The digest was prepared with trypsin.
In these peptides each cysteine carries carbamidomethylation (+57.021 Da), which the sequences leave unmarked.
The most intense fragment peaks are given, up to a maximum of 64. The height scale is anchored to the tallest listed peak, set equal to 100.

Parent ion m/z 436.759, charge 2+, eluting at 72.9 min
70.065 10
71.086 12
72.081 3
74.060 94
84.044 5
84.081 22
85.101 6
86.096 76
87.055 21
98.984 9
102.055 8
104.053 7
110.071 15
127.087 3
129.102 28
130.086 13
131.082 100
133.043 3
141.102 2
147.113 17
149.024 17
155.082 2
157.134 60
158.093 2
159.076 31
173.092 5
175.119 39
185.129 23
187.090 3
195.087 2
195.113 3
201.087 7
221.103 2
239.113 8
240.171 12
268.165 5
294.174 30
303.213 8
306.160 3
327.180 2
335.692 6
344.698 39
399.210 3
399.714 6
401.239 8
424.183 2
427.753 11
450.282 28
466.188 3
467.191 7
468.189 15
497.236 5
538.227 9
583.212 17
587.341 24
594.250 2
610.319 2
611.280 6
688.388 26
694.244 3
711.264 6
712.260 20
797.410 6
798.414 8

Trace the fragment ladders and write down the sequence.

The precursor has m/z 436.759 and charge 2+, which gives a neutral mass of 871.503 Da.

Reading the y ions from the C-terminus, with water plus a proton (19.018) as the start:
y1 175.119: +156.101 = R
y2 303.213: +128.094 = K
y3 450.282: +147.069 = F
y4 587.341: +137.059 = H
y5 688.388: +101.047 = T
The whole peptide (MH+) lies 184.12 above the last y ion, matching possibly A + L/I

Sequence with mass gaps: <gap 184.12>THFKR.

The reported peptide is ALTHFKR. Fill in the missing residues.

184.12 = AL (calculated 184.121)
The peptide's calculated mass is 871.503 Da.

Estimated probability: 0.99
Ions assigned: {"175.119": "y1", "303.213": "y2", "450.282": "y3", "587.341": "y4", "294.174": "y4^2", "688.388": "y5", "344.698": "y5^2", "401.239": "y6^2", "185.129": "b2", "158.093": "y1-17", "335.692": "y5-18^2", "268.165": "b3-18", "157.134": "a2", "427.753": "parent-18^2", "221.103": "internal-TH-18", "239.113": "internal-TH", "74.060": "imm(T)", "84.081": "imm(K-17)", "86.096": "imm(L/I)", "110.071": "imm(H)"}